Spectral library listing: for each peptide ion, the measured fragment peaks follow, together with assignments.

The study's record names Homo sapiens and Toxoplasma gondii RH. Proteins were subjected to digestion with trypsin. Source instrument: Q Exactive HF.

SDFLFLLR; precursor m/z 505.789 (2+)
110.072 2
115.087 1
120.081 21 immonium F
129.103 3
136.076 5
141.102 1
147.113 3
157.062 2
158.092 2 y1-NH3
175.120 9 y1
177.102 1
183.150 1
185.130 1
199.182 2
211.146 2
216.058 5
219.112 2
225.139 8
233.166 5 int(FL-CO)
239.064 2
243.082 3
257.161 2
261.159 6 int(FL)
262.140 3
267.150 2
271.177 3 y2-NH3
288.202 4 y2
294.182 3
317.219 3
331.660 3
332.197 4
336.139 100
350.133 4 b3
375.333 3
377.086 4
401.289 8 y3
407.266 10
435.262 10
462.241 5
468.013 5
483.113 5
492.294 14
548.356 83 y4
605.380 12
661.444 33 y5
808.510 37 y6
864.552 18
Confidence: near certain

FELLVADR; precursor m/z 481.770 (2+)
110.072 5
120.081 21 immonium F
129.103 5
136.076 14
143.118 4
157.134 3
158.092 4 y1-NH3
175.119 20 y1
185.129 5
199.181 8
201.123 2
215.139 3
219.113 3
227.176 4
249.124 16 a2
251.151 3
271.177 3
277.119 15 b2
278.114 4
288.204 18
301.130 3
310.178 3
344.158 3 y3-NH3
359.204 8
361.183 8 y3
373.155 3
374.210 3
391.159 2
403.230 3
417.247 3
437.226 6
443.226 3 y4-NH3
456.260 15
460.252 24 y4
462.230 3
462.931 10
464.915 20
466.908 4
474.309 3
484.912 5
510.283 5
529.343 9
535.169 3
546.289 7
561.341 20
573.336 53 y5
616.871 10
625.319 6
642.431 9
644.374 16
648.867 9
659.371 9
670.387 8
673.420 18
686.421 100 y6
700.389 6
708.410 31
738.398 6
779.443 67
783.437 15
791.441 27
800.460 13
815.464 15 y7
850.481 42
Confidence: near certain

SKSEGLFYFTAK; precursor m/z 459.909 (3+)
110.072 4
120.081 39 immonium F
129.103 13 y1-H2O
130.087 8 y1-NH3
136.076 18 immonium Y
147.113 19 y1
173.129 5
175.119 8
187.144 8
189.087 12
201.124 6 y2-NH3
216.134 4 b2
217.082 11
218.150 10 y2
221.103 3
234.145 3
249.098 13
260.197 15
267.109 25
274.102 6 int(SEG)
283.145 21
300.157 6 int(EGL)
302.173 3 y3-NH3
311.140 13
319.198 26 y3
359.192 6
361.246 27
362.180 23
369.157 4
371.233 3
380.193 68 y6-NH3 2+
387.186 8 int(SEGL)
395.193 11
401.289 23
412.187 11 int(YFT)
430.194 7
442.212 13
446.182 10
448.255 7 y4-H2O
464.191 9
466.268 42 y4
471.221 5 b5-H2O
478.237 4
489.232 13 b5
497.252 9
499.285 4
516.322 21
525.249 20
543.261 39
561.363 39
566.294 6
574.315 5
577.277 9
584.304 16 b6-H2O
587.352 98
602.314 19 b6
611.320 8 y5-H2O
629.327 67 y5
654.382 9
662.335 11
672.387 10
694.381 15
700.437 100
776.392 28 y6
Confidence: near certain